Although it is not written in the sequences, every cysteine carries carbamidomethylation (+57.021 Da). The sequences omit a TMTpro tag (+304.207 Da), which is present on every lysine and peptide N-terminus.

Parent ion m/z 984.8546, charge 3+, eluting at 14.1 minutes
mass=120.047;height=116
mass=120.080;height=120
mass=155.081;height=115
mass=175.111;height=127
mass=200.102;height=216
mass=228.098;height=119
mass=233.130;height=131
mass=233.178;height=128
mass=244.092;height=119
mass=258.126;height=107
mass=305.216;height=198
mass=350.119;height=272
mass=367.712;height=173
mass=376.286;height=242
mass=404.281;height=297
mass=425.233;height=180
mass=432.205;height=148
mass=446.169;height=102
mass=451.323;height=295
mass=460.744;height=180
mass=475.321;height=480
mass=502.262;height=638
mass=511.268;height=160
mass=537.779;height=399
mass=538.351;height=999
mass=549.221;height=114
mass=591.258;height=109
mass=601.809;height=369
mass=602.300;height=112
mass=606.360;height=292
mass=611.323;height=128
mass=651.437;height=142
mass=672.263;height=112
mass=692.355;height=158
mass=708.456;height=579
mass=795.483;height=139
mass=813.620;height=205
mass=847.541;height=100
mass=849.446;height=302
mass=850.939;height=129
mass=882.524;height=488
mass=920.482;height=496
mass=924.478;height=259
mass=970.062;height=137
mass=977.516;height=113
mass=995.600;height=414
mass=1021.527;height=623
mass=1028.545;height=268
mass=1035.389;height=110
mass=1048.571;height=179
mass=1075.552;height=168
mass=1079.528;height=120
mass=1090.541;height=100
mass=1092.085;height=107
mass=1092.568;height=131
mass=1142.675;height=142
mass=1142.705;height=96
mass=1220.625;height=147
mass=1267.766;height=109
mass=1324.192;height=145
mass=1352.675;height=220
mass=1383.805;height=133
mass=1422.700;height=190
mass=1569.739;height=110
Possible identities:
  VAMQDATAQMAM(ox)LQFISSGLSK (90%)
  VAMQDATAQM(ox)AMLQFISSGLSK (5%)
PTMs: oxidation on M12
Elemental formula: C115[13C]14H216N28[15N]4O39S3
Monoisotopic mass: 2951.5416 Da
Error: +0.1 ppm
Explained intensity: 56%
Bond coverage: 18 of 21
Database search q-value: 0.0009
Protein match: Aconitate hydratase, mitochondrial (ACO2, Q99798)
Residues: 96-117
Organism: Homo sapiens
Residues whose order the peaks leave open: Q4-D5, M10-A11, L13-Q14
Marked peaks under the best match: 451.323 is y1; 538.351 is y2; 651.437 is y3; 708.456 is y4; 795.483 is y5; 882.524 is y6; 995.600 is y7; 1142.675 is y8; 1383.805 is y10; 404.281 is b1; 475.321 is b2; 606.360 is b3; 849.446 is b5; 920.482 is b6; 1021.527 is b7; 1092.568 is b8; 1220.625 is b9; 1422.700 is b11; 1569.739 is b12; 1075.552 is b8-NH3; 376.286 is a1; 200.102 is internal AQ; 244.092 is internal QD; 350.119 is internal MAM(ox); 446.169 is internal AMQD; 120.080 is Imm-F; 305.216 is cleaved tag

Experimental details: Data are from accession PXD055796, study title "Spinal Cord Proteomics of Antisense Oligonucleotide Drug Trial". The sample was obtained from Homo sapiens. Proteins were cut into peptides with trypsin. Acquisition details: instrument Orbitrap Astral, fragmentation HCD.